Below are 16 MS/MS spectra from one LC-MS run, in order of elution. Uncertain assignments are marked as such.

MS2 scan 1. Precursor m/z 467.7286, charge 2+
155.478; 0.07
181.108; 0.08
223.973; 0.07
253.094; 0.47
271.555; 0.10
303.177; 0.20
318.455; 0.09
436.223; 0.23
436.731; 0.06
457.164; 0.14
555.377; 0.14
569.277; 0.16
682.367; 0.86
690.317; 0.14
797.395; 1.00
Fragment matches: 253.094 b2, 303.177 y2, 569.277 y4, 682.367 y5, 797.395 y6
Likeliest peptide: HDLHEQR 0.99
Modifications: none
Elemental formula: C38H59N15O13
Precursor neutral mass: 933.443 Da
Residues the ladder does not order: H4-E5, Q6-R7

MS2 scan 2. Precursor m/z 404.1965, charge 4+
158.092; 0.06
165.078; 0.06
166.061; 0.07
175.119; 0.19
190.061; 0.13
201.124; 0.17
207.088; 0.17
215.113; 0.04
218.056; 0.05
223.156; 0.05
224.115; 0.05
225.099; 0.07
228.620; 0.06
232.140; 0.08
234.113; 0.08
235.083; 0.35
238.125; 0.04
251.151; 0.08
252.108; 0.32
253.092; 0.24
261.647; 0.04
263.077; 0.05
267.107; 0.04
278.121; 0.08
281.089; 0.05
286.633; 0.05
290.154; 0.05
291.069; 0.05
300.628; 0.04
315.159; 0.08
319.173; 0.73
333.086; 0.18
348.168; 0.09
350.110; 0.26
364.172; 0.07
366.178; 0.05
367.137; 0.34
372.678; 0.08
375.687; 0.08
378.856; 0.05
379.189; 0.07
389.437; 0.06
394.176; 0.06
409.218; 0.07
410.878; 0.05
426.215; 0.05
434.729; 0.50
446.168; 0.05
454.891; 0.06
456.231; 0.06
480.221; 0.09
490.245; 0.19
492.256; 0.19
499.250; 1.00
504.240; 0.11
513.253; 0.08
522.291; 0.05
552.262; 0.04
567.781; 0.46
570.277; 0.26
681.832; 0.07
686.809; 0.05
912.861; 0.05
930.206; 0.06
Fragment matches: 158.092 y1-NH3, 175.119 y1, 207.088 internal HS-H2O, 215.113 y2-NH3, 223.156 internal LH-CO, 224.115 a2, 225.099 internal HS, 228.620 y4++, 232.140 y2, 235.083 b2-NH3, 251.151 internal LH, 252.108 b2, 253.092 internal HD, 267.107 internal HE, 290.154 y8+++, 300.628 b5-NH3++, 319.173 y3, 350.110 b3-NH3, 366.178 internal HDL, 367.137 b3, 375.687 y13++++, 378.856 y10+++, 426.215 y8-NH3++, 434.729 y8++, 454.891 y12+++, 456.231 y4, 480.221 b4, 490.245 y9-H2O++, 499.250 y9++, 513.253 y5, 552.262 y6-H2O, 567.781 y10++, 570.277 y6, 681.832 y12++
Likeliest peptide: NHDLHEQR(+14.02)GGHSGR 0.85
Modifications: methylation on R8
Elemental formula: C64H100N28O22
Precursor neutral mass: 1612.757 Da
Residues the ladder does not order: Q7-R8

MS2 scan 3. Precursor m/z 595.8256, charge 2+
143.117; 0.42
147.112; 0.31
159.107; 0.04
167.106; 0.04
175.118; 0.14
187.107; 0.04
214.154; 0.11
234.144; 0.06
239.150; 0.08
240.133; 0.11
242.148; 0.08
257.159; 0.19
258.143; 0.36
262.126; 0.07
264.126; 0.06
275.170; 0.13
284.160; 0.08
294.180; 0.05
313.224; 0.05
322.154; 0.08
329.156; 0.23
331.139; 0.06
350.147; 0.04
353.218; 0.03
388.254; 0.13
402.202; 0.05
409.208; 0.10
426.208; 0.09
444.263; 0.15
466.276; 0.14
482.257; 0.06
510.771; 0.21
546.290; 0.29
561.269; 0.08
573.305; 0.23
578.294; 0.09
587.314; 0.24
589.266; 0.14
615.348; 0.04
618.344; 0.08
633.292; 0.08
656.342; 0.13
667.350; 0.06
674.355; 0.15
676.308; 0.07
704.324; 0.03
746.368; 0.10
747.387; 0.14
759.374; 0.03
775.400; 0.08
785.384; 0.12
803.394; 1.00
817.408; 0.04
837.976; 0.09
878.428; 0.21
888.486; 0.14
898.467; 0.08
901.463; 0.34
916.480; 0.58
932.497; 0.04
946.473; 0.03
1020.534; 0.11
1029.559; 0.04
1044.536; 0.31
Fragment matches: 143.117 a2, 147.112 y1, 214.154 internal AK(+14.02), 242.148 internal LQ, 257.159 y2-H2O, 258.143 y2-NH3, 275.170 y2, 313.224 b3, 388.254 y3, 402.202 b7++, 444.263 b4, 510.771 y8++, 546.290 y9++, 573.305 b5, 587.314 prec-NH3++, 618.344 y5, 656.342 b6-H2O, 674.355 b6, 747.387 y6, 775.400 a7, 785.384 b7-H2O, 803.394 b7, 878.428 y7, 888.486 a8, 898.467 b8-H2O, 916.480 b8, 1020.534 y8, 1044.536 b9
Likeliest peptide: VAK(+14.02)METELQK 0.90
Modifications: methylation on K3
Elemental formula: C51H91N13O17S
Precursor neutral mass: 1189.637 Da
Residues the ladder does not order: none

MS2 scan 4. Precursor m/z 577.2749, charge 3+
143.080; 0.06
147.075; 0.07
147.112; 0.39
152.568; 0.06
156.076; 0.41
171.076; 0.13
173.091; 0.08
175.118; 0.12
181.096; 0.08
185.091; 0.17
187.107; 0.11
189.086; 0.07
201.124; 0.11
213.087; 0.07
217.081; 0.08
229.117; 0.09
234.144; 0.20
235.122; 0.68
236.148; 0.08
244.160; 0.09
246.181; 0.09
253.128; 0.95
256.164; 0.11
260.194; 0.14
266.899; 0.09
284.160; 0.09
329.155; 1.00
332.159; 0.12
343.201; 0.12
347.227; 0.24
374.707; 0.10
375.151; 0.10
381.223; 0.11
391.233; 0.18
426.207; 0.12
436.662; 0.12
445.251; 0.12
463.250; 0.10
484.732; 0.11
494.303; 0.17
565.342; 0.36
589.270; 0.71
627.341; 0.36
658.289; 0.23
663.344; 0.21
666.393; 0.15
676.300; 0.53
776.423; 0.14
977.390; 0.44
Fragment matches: 156.076 y1, 171.076 internal ST-H2O, 173.091 internal TA, 185.091 internal DP-CO, 189.086 internal ST, 213.087 internal DP, 217.081 internal SE, 253.128 y2, 329.155 b3, 375.151 internal DSTA, 381.223 y3, 426.207 b4, 494.303 y4, 565.342 y5, 589.270 b5, 658.289 b6-H2O, 666.393 y6, 676.300 b6, 977.390 b9
Likeliest peptide: RGDPYSEGDSTALKPH 0.99
Modifications: none
Elemental formula: C73H112N22O27
Precursor neutral mass: 1728.803 Da
Residues the ladder does not order: R1-D3, E7-D9

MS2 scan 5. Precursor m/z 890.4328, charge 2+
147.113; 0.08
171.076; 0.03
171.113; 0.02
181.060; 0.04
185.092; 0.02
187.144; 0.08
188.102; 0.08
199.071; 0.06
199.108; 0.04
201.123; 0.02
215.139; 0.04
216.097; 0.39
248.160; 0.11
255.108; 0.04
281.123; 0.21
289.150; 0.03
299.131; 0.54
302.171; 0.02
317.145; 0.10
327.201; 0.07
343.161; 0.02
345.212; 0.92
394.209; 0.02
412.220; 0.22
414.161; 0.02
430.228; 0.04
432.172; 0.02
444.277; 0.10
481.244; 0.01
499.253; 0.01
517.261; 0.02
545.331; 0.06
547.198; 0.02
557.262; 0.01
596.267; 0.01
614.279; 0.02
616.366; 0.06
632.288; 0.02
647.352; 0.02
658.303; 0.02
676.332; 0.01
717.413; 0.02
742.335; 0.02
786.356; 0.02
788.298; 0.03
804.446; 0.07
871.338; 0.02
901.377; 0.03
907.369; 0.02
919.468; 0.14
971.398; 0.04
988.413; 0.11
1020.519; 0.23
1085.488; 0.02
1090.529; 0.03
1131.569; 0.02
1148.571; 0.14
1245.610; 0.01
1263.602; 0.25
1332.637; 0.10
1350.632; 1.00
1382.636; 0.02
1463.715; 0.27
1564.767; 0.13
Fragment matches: 147.113 y1, 171.113 internal PT-CO, 187.144 internal TI-CO, 188.102 a2, 199.071 b2-NH3, 199.108 internal PT, 201.123 internal IS, 215.139 internal TI, 216.097 b2, 248.160 y2, 289.150 a3, 299.131 b3-H2O, 302.171 internal TIS, 317.145 b3, 327.201 y3-H2O, 345.212 y3, 394.209 y8-NH3++, 412.220 b4-H2O, 430.228 b4, 432.172 internal SDQT, 444.277 y4, 499.253 b5-H2O, 517.261 b5, 545.331 y5, 614.279 b6-H2O, 616.366 y6, 632.288 b6, 717.413 y7, 742.335 b7-H2O, 804.446 y8, 919.468 y9, 1020.519 y10, 1148.571 y11, 1263.602 y12, 1332.637 y13-H2O, 1350.632 y13, 1463.715 y14, 1564.767 y15
Likeliest peptide: NTTISDQTDSTATVPTK 0.99
Modifications: none
Elemental formula: C72H122N20O32
Precursor neutral mass: 1778.851 Da
Residues the ladder does not order: N1-T2

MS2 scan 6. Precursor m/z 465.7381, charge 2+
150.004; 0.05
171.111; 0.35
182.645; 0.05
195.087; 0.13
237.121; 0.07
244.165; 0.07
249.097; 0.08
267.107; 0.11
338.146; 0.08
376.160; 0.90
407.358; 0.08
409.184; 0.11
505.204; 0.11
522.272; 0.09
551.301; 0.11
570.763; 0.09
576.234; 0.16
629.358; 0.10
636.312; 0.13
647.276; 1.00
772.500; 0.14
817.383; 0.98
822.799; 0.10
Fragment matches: 171.111 b2, 195.087 internal HG, 249.097 internal EH-H2O, 267.107 internal EH, 338.146 internal AEH, 376.160 y3, 409.184 internal AAEH, 505.204 y4, 576.234 y5, 647.276 y6, 817.383 y8
Likeliest peptide: IGIAAEHGY 0.35 or LGIAAEHGY 0.30 or LGLAAEHGY 0.30
Leucine and isoleucine cannot be told apart here.
Precursor neutral mass: 929.462 Da

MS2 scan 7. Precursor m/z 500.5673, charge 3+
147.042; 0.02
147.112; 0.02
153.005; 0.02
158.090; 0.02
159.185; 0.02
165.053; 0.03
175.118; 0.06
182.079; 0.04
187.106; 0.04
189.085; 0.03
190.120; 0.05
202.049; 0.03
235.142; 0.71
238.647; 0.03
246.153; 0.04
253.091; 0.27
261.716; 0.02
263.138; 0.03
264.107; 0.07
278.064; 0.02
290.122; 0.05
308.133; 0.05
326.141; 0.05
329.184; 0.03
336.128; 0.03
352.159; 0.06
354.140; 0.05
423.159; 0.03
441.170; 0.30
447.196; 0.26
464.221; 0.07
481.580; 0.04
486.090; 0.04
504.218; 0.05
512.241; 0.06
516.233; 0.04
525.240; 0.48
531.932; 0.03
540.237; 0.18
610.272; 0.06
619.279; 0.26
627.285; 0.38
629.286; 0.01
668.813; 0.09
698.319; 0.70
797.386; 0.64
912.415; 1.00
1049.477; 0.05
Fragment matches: 158.090 y1-NH3, 175.118 y1, 187.106 internal VS, 189.085 internal ST, 235.142 a2, 246.153 y2, 253.091 internal HD, 263.138 b2, 308.133 internal STH-H2O, 326.141 internal STH, 336.128 internal THD-H2O, 352.159 b6++, 354.140 internal THD, 441.170 internal STHD, 447.196 y3-NH3, 464.221 y3, 516.233 y8-H2O++, 525.240 y8++, 610.272 y10-H2O++, 619.279 y10++, 627.285 y4, 668.813 y11++, 698.319 y5, 797.386 y6, 912.415 y7, 1049.477 y8
Likeliest peptide: YVSTHDVAYW(+31.99)AR 0.90
Modifications: dioxidation on W10
Elemental formula: C68H94N18O21
Precursor neutral mass: 1498.680 Da
Residues the ladder does not order: S3-T4

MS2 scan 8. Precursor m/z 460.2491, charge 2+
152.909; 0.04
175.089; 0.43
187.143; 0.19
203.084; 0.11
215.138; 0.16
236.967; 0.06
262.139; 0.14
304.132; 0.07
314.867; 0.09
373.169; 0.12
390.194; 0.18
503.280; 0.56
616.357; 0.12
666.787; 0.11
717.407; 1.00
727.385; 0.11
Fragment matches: 175.089 a2, 187.143 internal TL-CO, 203.084 b2, 215.138 internal TL, 262.139 y2, 304.132 b3, 373.169 y3-NH3, 390.194 y3, 503.280 y4, 616.357 y5, 717.407 y6
Likeliest peptide: AMTLLQDK 0.99
Modifications: none
Elemental formula: C39H70N10O13S
Precursor neutral mass: 918.484 Da
Residues the ladder does not order: A1-M2, D7-K8

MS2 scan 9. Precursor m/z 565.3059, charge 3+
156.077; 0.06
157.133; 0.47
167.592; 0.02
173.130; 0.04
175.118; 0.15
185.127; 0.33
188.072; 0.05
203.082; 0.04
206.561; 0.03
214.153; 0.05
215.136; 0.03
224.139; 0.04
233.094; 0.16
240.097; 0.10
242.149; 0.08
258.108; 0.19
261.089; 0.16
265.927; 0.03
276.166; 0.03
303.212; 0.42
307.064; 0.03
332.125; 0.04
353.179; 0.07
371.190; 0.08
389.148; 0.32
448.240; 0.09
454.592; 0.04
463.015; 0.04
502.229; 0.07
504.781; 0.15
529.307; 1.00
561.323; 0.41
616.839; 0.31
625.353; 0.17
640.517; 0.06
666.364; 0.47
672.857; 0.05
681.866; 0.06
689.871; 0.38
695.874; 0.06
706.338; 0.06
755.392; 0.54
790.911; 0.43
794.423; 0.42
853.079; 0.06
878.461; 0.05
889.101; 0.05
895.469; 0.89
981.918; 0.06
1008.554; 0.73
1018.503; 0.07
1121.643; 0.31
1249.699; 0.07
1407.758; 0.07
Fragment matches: 157.133 a2, 175.118 y1, 185.127 b2, 203.082 internal AM, 214.153 internal QL-CO, 215.136 internal LT, 233.094 internal ME-CO, 240.097 internal EQ-H2O, 242.149 internal QL, 258.108 internal EQ, 261.089 internal ME, 303.212 y2, 332.125 internal AME, 353.179 internal EQL-H2O, 371.190 internal EQL, 389.148 internal MEQ, 448.240 y7++, 502.229 internal MEQL, 504.781 y8++, 529.307 y4, 561.323 y9++, 616.839 y10-NH3++, 625.353 y10++, 666.364 y5, 689.871 y11++, 755.392 y12++, 790.911 y13++, 794.423 y6, 895.469 y7, 1008.554 y8, 1121.643 y9, 1249.699 y10
Likeliest peptide: LAMEQLLTQHPEKR 0.99
Modifications: none
Elemental formula: C73H124N22O22S
Precursor neutral mass: 1692.896 Da
Residues the ladder does not order: P11-E12

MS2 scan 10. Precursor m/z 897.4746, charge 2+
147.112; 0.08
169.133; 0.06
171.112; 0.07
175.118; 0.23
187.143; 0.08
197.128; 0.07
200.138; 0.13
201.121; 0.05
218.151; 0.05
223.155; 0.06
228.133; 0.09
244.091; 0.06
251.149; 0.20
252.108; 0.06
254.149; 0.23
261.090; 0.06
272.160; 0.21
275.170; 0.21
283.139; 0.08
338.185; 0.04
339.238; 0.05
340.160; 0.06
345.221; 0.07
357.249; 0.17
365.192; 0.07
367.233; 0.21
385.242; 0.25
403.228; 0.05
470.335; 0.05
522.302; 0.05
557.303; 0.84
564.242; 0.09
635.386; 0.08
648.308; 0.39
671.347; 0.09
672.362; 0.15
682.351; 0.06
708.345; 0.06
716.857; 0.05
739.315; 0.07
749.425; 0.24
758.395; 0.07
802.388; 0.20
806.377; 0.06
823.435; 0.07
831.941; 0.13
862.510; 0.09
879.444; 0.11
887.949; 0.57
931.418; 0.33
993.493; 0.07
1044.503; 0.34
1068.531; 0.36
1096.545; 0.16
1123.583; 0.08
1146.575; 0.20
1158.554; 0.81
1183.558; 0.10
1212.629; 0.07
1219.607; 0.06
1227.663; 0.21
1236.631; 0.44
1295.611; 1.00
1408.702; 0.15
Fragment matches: 147.112 y1, 171.112 b2, 200.138 y2-H2O, 201.121 y2-NH3, 218.151 y2, 223.155 internal IH-CO, 228.133 internal NI, 251.149 internal IH, 252.108 internal HN, 254.149 b3-H2O, 261.090 internal EM, 272.160 b3, 275.170 y3, 283.139 internal PGQ, 340.160 internal PGQG, 357.249 a4, 365.192 internal IHN, 367.233 b4-H2O, 385.242 b4, 403.228 y4, 557.303 y6, 635.386 b6, 648.308 y12++, 671.347 y7, 749.425 b7, 802.388 y8, 862.510 b8, 931.418 y9, 1044.503 y10, 1158.554 y11, 1219.607 b11-NH3, 1236.631 b11, 1295.611 y12, 1408.702 y13
Likeliest peptide: IGTIIHNIEMNPGQGAK as its M+1 isotope 0.99
Modifications: none
Elemental formula: C77H129N23O24S
Precursor neutral mass: 1792.935 Da (M+1 peak)
Residues the ladder does not order: I1-G2, P12-G13

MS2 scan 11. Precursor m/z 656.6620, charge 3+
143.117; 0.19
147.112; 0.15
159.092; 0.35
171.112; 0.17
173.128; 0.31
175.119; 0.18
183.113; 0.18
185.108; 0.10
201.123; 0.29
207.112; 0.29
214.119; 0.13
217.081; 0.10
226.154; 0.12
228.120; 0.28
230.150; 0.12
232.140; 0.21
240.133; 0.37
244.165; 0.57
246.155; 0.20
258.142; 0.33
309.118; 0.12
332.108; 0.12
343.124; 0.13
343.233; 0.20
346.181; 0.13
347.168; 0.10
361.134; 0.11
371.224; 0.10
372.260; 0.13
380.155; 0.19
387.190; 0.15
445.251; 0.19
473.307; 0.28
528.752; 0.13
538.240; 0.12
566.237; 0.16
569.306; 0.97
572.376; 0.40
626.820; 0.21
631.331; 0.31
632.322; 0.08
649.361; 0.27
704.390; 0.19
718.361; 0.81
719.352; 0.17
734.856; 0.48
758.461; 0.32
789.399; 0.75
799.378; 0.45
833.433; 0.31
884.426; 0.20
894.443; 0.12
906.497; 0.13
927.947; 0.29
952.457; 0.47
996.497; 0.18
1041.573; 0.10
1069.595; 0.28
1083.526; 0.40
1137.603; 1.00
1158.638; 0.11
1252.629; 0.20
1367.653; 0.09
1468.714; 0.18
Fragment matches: 143.117 internal GL-CO, 147.112 y1, 159.092 imm(W), 171.112 internal GL, 173.128 a2, 183.113 b2-H2O, 201.123 b2, 217.081 internal TD, 226.154 y2-H2O, 230.150 a3, 240.133 b3-H2O, 244.165 y2, 258.142 b3, 309.118 internal PN(-17.03)GG, 332.108 internal TDD, 343.233 a4, 371.224 b4, 372.260 y3, 380.155 internal PN(-17.03)GGA, 387.190 internal SGLE, 473.307 y4, 566.237 internal PN(-17.03)GGAW, 569.306 y11++, 572.376 y5, 626.820 y12++, 734.856 y14++, 758.461 y6, 799.378 y15++, 884.426 y17++, 927.947 y18++, 1137.603 y11, 1252.629 y12, 1367.653 y13, 1468.714 y14
Likeliest peptide: LSGLETDDPN(-17.03)GGAWVTKPK 0.70
Precursor neutral mass: 1966.964 Da

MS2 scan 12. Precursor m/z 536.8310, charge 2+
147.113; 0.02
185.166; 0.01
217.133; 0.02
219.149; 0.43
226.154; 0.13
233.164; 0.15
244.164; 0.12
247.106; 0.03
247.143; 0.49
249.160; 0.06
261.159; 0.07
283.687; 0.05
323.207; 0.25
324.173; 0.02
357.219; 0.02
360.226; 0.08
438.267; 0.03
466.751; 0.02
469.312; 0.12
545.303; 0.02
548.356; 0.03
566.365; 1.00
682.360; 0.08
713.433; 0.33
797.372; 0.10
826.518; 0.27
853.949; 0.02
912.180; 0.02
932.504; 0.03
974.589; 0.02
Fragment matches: 147.113 y1, 219.149 a2, 226.154 y2-H2O, 233.164 internal FI-CO, 244.164 y2, 247.143 b2, 261.159 internal FI, 283.687 y5++, 323.207 internal PPK, 357.219 y6++, 360.226 b3, 469.312 y4, 566.365 y5, 713.433 y6, 826.518 y7
Likeliest peptide: VFIFPPKPK 0.99
Modifications: none
Elemental formula: C56H85N11O10
Precursor neutral mass: 1071.647 Da
Residues the ladder does not order: V1-F2, P6-K7

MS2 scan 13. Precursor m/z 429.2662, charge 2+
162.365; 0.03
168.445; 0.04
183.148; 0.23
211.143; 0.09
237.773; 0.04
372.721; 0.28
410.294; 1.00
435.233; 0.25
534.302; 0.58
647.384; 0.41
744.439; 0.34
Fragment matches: 183.148 a2, 211.143 b2, 372.721 y6++, 435.233 y3, 534.302 y4, 647.384 y5, 744.439 y6
Likeliest peptide: IPLVYPR 0.99
Modifications: none
Elemental formula: C42H68N10O9
Precursor neutral mass: 856.518 Da
Residues the ladder does not order: Y5-R7

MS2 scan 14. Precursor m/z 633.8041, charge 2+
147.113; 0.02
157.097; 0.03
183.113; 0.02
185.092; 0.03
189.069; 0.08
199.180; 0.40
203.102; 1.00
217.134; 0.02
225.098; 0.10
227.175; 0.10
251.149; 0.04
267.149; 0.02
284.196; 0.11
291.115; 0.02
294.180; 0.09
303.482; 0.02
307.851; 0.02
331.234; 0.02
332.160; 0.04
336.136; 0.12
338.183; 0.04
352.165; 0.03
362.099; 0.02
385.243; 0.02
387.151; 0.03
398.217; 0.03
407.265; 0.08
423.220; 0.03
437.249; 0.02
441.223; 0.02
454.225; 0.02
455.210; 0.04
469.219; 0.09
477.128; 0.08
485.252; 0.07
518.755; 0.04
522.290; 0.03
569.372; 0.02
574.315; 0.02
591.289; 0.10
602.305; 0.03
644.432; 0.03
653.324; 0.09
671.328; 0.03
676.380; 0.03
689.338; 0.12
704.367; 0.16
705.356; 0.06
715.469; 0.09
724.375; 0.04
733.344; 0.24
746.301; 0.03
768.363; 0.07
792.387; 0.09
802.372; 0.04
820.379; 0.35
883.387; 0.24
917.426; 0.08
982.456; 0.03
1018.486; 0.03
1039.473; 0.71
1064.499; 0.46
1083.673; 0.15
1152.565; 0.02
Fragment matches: 185.092 y2-H2O, 189.069 b2, 203.102 y2, 332.160 y3-H2O, 336.136 b3, 338.183 internal LHS, 352.165 internal GFF, 398.217 internal FLH, 469.219 internal HSPF, 485.252 internal FLHS, 705.356 a6, 733.344 b6, 792.387 a7, 802.372 b7-H2O, 820.379 b7, 917.426 b8, 1064.499 b9
Likeliest peptide: MGFFLHSPFPS 0.99
Modifications: none
Elemental formula: C62H83N13O14S
Precursor neutral mass: 1265.594 Da
Residues the ladder does not order: M1-G2, F4-H6, P10-S11

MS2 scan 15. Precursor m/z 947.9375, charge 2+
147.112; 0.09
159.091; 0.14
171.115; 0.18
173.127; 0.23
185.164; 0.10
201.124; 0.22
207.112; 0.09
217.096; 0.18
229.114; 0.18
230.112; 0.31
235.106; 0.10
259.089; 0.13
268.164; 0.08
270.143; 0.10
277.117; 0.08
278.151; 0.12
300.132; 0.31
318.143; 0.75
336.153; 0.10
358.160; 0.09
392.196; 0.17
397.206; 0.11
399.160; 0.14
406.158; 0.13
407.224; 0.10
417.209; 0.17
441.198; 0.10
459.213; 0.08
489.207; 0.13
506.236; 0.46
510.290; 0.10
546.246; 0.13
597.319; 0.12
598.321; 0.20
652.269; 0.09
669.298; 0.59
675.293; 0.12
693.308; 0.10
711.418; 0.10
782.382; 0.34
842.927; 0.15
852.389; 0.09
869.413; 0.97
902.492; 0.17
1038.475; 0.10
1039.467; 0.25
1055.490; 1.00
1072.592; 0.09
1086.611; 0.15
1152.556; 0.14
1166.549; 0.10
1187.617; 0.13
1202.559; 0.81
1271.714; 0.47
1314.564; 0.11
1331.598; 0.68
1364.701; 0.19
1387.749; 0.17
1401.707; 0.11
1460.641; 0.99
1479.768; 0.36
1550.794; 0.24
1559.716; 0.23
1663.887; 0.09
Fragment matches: 147.112 y1, 159.091 imm(W), 173.127 internal TV-CO, 201.124 internal TV, 207.112 a2, 217.096 b2-H2O, 235.106 b2, 259.089 internal EE, 277.117 internal EF, 278.151 y2, 318.143 b3-H2O, 336.153 b3, 358.160 internal VEE, 392.196 y3, 406.158 internal EEF, 417.209 b4-H2O, 489.207 y4-NH3, 506.236 y4, 652.269 y5-NH3, 669.298 y5, 675.293 b6-H2O, 693.308 b6, 782.382 y6, 852.389 y7-NH3, 869.413 y7, 1055.490 y8, 1202.559 y9, 1314.564 y10-NH3, 1331.598 y10, 1460.641 y11, 1559.716 y12
Likeliest peptide: FSTVEEFWSLYNNMK 0.99
Modifications: none
Elemental formula: C88H123N19O26S
Precursor neutral mass: 1893.860 Da
Residues the ladder does not order: F1-S2

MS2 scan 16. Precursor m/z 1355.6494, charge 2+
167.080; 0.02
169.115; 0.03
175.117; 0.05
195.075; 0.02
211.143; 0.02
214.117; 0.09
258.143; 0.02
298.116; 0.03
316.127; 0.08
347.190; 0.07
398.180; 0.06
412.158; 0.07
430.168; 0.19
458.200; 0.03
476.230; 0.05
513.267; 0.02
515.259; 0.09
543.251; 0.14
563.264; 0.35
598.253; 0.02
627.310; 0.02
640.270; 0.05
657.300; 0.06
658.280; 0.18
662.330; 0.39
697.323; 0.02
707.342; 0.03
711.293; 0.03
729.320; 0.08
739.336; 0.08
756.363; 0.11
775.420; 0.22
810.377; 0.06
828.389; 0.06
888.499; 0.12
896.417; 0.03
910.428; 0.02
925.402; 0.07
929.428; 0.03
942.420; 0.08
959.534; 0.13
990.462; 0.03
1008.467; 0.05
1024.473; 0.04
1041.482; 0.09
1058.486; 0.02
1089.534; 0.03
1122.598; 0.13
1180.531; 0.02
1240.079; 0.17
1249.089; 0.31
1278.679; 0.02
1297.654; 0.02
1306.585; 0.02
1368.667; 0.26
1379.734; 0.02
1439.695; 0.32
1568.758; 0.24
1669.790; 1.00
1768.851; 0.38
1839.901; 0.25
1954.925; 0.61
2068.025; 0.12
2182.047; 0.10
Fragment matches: 214.117 b2, 258.143 y2-H2O, 316.127 internal PW(+31.99), 347.190 y3, 430.168 internal NPW(+31.99), 476.230 y4, 543.251 internal PW(+31.99)NI, 563.264 y5, 658.280 internal PW(+31.99)NID, 662.330 y6, 729.320 internal PW(+31.99)NIDA, 739.336 b6-NH3, 756.363 b6, 775.420 y7, 888.499 y8, 925.402 b8-NH3, 942.420 b8, 959.534 y9, 1024.473 b9-NH3, 1041.482 b9, 1122.598 y10, 1240.079 y22-H2O++, 1249.089 y22++, 1368.667 y12, 1439.695 y13, 1568.758 y14, 1669.790 y15, 1768.851 y16, 1839.901 y17, 1954.925 y18, 2068.025 y19, 2182.047 y20
Likeliest peptide: VNPW(+31.99)NIDAVTEAMDYALIVSEAEK 0.85
Modifications: dioxidation on W4
Elemental formula: C119H184N28O42S
Precursor neutral mass: 2709.284 Da
Residues the ladder does not order: V1-N2, P3-W4, M13-D14, A22-K24

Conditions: Taxon: Arabidopsis thaliana. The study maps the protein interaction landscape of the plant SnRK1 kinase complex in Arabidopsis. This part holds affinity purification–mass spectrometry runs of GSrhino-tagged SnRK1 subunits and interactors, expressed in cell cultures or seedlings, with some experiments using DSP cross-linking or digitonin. The protease used was trypsin.